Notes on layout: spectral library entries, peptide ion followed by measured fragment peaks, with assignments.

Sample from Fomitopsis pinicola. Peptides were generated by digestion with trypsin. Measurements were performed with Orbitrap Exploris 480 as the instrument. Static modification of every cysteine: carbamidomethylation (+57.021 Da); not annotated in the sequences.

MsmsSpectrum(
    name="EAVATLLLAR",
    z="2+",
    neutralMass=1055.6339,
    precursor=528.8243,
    msms=[(120.081, 0.164), (128.611, 0.044), (129.102, 0.100), (136.076, 0.230), (143.117, 0.060), (147.113, 0.053), (155.082, 0.075), (173.093, 0.060, "a2"), (173.129, 0.048), (175.119, 0.095, "y1"), (201.087, 0.061, "b2"), (207.113, 0.114), (226.551, 1.000), (232.901, 0.052), (235.107, 0.066), (272.163, 0.050, "a3"), (341.551, 0.046), (398.916, 0.047), (434.161, 0.063), (472.327, 0.085, "y4"), (497.285, 0.104), (686.457, 0.116, "y6"), (757.495, 0.202, "y7"), (856.539, 0.060)]
)
Probability correct: 99%

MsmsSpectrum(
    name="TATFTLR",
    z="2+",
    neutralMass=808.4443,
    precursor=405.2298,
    msms=[(120.081, 0.110, "imm. F"), (127.087, 0.043), (129.103, 0.052), (136.076, 0.044), (141.711, 0.032), (145.097, 1.000, "a2"), (147.113, 0.037), (158.093, 0.064, "y1-NH3"), (158.557, 0.031), (173.092, 0.466, "b2"), (174.615, 0.029), (175.119, 0.252, "y1"), (187.145, 0.054, "int TL-CO"), (215.137, 0.040, "int TL"), (221.128, 0.141, "int TF-CO"), (226.540, 0.438), (226.572, 0.134), (235.108, 0.049), (249.123, 0.050, "int TF"), (256.130, 0.052, "b3-H2O"), (271.175, 0.047, "y2-NH3"), (288.203, 0.056, "y2"), (288.663, 0.038), (311.898, 0.047), (315.174, 0.036), (345.699, 0.072, "y6-H2O++"), (365.697, 0.051), (389.251, 0.281, "y3"), (497.257, 0.093), (519.296, 0.034, "y4-NH3"), (536.318, 0.292, "y4"), (593.336, 0.093), (610.347, 0.096), (637.367, 0.694, "y5"), (647.349, 0.050), (690.398, 0.070, "y6-H2O"), (708.401, 0.082, "y6")]
)
Probability correct: 85%
Other candidates: TATFTIR - 15%

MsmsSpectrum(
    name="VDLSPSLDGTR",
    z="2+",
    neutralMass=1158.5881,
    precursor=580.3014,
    msms=[(120.081, 0.052), (129.102, 0.120), (133.043, 0.036), (136.076, 0.037), (143.118, 0.036), (147.113, 0.030), (149.045, 0.055), (155.438, 0.025), (157.096, 0.042, "int SP-CO"), (157.133, 0.052), (167.056, 0.046), (169.097, 0.079), (172.250, 0.026), (173.129, 0.071, "int LS-CO"), (175.119, 0.103, "y1"), (183.149, 0.032), (185.092, 0.039, "int SP"), (185.128, 0.044), (187.108, 0.116, "a2"), (201.124, 0.157, "int LS"), (215.103, 0.291, "b2"), (216.100, 0.071), (222.086, 0.027), (226.551, 0.305), (229.118, 0.062, "int DL"), (239.095, 0.041), (244.095, 0.048), (298.139, 0.049), (300.193, 0.031, "a3"), (316.151, 0.077, "y6-NH3++"), (322.187, 0.043), (328.188, 0.165, "b3"), (333.189, 0.354, "y3"), (356.069, 0.048), (357.068, 0.071), (373.197, 0.336, "y7++"), (397.212, 0.030, "b4-H2O"), (398.694, 0.051), (415.219, 0.042, "b4"), (430.696, 0.041), (431.190, 0.031, "y4-NH3"), (448.213, 0.055, "y4"), (561.298, 0.066, "y5"), (648.333, 0.168, "y6"), (676.393, 0.055), (676.532, 0.029), (720.371, 0.031), (727.376, 0.055, "y7-H2O"), (732.389, 0.038), (745.383, 1.000, "y7"), (776.389, 0.034), (789.401, 0.058), (796.361, 0.037), (832.416, 0.412, "y8"), (853.399, 0.066), (917.391, 0.038), (927.482, 0.027, "y9-H2O"), (945.498, 0.177, "y9"), (1060.531, 0.167, "y10")]
)
Probability correct: 99%